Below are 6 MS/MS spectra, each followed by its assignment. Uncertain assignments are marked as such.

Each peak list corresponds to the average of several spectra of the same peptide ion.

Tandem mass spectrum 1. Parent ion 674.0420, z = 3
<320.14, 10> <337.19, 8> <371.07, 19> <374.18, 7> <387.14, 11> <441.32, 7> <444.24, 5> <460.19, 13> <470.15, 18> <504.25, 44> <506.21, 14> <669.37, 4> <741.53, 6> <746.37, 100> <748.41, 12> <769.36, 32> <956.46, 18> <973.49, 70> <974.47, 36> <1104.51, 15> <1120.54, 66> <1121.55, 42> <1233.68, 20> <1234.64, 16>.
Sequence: FATSVPALLFNLELDTLR [high]
PTMs: none
Molecular formula: C94H150N22O27
Intensity explained: 80%
Backbone bonds with an ion: 7 of 17
Order taken from the database: F1-T3, S4-V5, P6-L8, N11-L12, E13-L14, D15-R18
Identified fragments: 746.37 -> y6 | 973.49 -> y8 | 1120.54 -> y9 | 504.25 -> y4 | 1121.55 -> y9 isotope | 974.47 -> y8 isotope | 769.36 -> b8-H2O | 1233.68 -> y10 | 956.46 -> y8-NH3 | 1234.64 -> y10 isotope | 506.21 -> b5 | 320.14 -> b3 | 374.18 -> y6 2+

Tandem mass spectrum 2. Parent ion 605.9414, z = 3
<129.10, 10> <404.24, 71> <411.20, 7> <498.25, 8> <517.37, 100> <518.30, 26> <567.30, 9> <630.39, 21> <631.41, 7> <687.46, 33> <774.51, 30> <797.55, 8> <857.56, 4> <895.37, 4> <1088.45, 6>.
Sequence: KYHSS(ph)PDM(ox)SGIIAASR [moderate]; alternatively KYHS(ph)SPDM(ox)SGIIAASR [very low]
Identified fragments (top candidate): 517.37 -> y5 | 404.24 -> y4 | 687.46 -> y7 | 774.51 -> y8 | 518.30 -> y5 isotope | 630.39 -> y6 | 567.30 -> y11 2+ | 498.25 -> b4-H2O | 797.55 -> b7-H3PO4 | 631.41 -> y6 isotope | 411.20 -> b3-H2O | 1088.45 -> b10-H3PO4 | 895.37 -> b7

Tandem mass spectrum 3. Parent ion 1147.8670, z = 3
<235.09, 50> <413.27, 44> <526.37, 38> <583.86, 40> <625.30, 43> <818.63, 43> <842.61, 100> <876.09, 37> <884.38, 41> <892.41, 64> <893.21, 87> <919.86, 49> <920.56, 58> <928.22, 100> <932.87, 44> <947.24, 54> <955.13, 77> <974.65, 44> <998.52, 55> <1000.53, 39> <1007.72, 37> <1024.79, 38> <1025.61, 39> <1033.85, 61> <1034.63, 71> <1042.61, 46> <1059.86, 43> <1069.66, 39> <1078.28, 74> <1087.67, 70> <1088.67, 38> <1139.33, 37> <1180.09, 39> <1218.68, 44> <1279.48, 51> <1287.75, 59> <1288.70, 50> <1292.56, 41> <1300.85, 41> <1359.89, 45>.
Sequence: HPDVSNHYTDIC(cam)TNEAASAAAESSAPSVEIVAK [high]
PTMs: carbamidomethylation on C12
Molecular formula: C144H225N41O55S
Intensity explained: 41%
Backbone bonds with an ion: 11 of 32
Order taken from the database: H1-P2, D3-T9, C12-E15, A17-A19, A21-E22, S24-A25, P26-K33
Identified fragments: 842.61 -> y8 | 928.22 -> b16 2+ | 1078.28 -> b20 2+ | 1087.67 -> y11 | 892.41 -> b15 2+ | 1287.75 -> y13 | 1279.48 -> b11 | 1288.70 -> y13 isotope | 235.09 -> b2 | 1042.61 -> b19 2+ | 1300.85 -> b25 2+ | 583.86 -> b10 2+ | 1000.53 -> y10 | 1088.67 -> y11 isotope | 526.37 -> b9 2+

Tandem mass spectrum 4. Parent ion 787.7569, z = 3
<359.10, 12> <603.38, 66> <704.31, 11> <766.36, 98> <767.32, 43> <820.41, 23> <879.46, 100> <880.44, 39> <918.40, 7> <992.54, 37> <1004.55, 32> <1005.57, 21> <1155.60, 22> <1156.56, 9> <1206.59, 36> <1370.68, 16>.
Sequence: GLLSHLAQAISDYIIYQVNSR [high]
PTMs: none
Molecular formula: C106H169N29O32
Intensity explained: 95%
Backbone bonds with an ion: 7 of 20
Order taken from the database: G1-Q8, A9-I10, S11-D12, Q17-R21
Identified fragments: 879.46 -> y7 | 766.36 -> y6 | 603.38 -> y5 | 767.32 -> y6 isotope | 880.44 -> y7 isotope | 992.54 -> y8 | 1206.59 -> b12 | 1004.55 -> b10 | 820.41 -> b8 | 1155.60 -> y9 | 1005.57 -> b10 isotope | 359.10 -> y3-NH3 | 1156.56 -> y9 isotope | 918.40 -> y16-H2O 2+

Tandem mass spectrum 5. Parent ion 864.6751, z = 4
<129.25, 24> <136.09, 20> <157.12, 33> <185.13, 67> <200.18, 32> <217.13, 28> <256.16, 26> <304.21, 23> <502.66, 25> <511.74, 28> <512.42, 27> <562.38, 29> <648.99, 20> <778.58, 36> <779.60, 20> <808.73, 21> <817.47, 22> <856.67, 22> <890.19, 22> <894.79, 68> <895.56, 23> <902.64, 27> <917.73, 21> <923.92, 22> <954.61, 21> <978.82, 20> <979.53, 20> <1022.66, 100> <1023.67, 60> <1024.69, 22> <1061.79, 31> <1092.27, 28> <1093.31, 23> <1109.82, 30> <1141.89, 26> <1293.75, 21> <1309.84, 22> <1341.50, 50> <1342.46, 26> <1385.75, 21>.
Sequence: LAAQSSESPSN(deam)TVLIHWYIM(ox)TSPFTDASTRK [low]; alternatively LAAQ(deam)SSESPSNTVLIHWYIM(ox)TSPFTDASTRK [very low]
Identified fragments (top candidate): 1022.66 -> y9 | 894.79 -> y23 3+ | 185.13 -> b2 | 1023.67 -> y9 isotope | 1341.50 -> y23 2+ | 778.58 -> y7 | 157.12 -> a2 | 1109.82 -> y10 | 562.38 -> y5 | 1092.27 -> y18 2+ | 1141.89 -> y19 2+ | 256.16 -> b3 | 129.25 -> y1-H2O | 817.47 -> y14 2+ | 923.92 -> y24 3+ | 978.82 -> y16 2+ | 779.60 -> y7 isotope | 136.09 -> immonium Y

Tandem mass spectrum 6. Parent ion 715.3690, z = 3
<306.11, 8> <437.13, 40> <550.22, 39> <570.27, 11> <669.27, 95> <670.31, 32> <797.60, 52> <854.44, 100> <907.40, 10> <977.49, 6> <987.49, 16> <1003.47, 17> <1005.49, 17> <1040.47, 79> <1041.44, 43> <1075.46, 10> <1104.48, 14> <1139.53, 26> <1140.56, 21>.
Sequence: IGHELPDGSVVWGKPYSFR [high]
PTMs: none
Molecular formula: C100H146N26O27
Intensity explained: 92%
Backbone bonds with an ion: 6 of 18
Order taken from the database: I1-G2, H3-E4, P6-V10, W12-K14, P15-R19
Identified fragments: 854.44 -> y7 or y15 2+ | 669.27 -> y5 | 1040.47 -> y8 | 797.60 -> y14 2+ or y6 | 1041.44 -> y8 isotope | 437.13 -> b4 | 550.22 -> b5 | 670.31 -> y5 isotope | 1139.53 -> y9 | 1140.56 -> y9 isotope | 1005.49 -> b10 | 987.49 -> y17 2+ | 1104.48 -> b11 | 570.27 -> y9 2+

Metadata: Species of origin: Zea mays. Fragment ions were generated by HCD. Fragment m/z values are accurate only to about 0.5.